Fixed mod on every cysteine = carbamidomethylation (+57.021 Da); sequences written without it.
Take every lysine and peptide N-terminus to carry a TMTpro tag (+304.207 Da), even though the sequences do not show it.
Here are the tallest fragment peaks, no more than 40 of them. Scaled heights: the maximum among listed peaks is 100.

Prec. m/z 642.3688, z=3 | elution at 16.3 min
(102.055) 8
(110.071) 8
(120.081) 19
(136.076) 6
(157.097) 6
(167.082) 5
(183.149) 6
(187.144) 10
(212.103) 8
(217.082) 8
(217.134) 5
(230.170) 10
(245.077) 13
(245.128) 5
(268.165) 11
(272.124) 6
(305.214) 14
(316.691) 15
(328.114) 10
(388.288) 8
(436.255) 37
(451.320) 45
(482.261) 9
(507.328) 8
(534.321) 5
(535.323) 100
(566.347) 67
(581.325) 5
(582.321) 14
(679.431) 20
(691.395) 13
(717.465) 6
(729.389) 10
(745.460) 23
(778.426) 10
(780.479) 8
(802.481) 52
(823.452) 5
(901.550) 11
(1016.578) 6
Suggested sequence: MVPLGVDETIDK
Estimated probability: 99%
Theoretical neutral mass: 1924.0836 Da; Precursor mass error: +0.5 ppm; Source protein: Bromodomain-containing protein 1 (Brd1, G5E8P1); Protein positions: 1006-1017; Stretches of unproven order: P3-L4
Fragment assignments: 102.055 immonium E, 157.097 internal GV, 217.082 internal DE-CO, 245.077 internal DE, 268.165 internal PLG, 272.124 internal GVD, 305.214 whole tag, 436.255 b1, 451.320 y1, 482.261 internal PLGVD, 507.328 a2, 535.323 b2, 566.347 y2, 679.431 y3, 717.465 a4, 745.460 b4, 780.479 y4, 802.481 b5, 901.550 b6, 1016.578 b7

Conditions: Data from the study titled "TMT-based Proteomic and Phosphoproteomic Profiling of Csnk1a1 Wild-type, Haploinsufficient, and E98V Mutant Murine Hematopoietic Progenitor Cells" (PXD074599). The sample analysed here came from Mus musculus. Recorded for this sample: material: hematopoietic progenitor cells; extract: total proteome; mixed genotypes: Csnk1a1 wild type, heterozygous floxed, haploinsufficient, E98V mutant; fraction: 28. enzyme=trypsin. Run on Orbitrap Exploris 480, fragmented with HCD.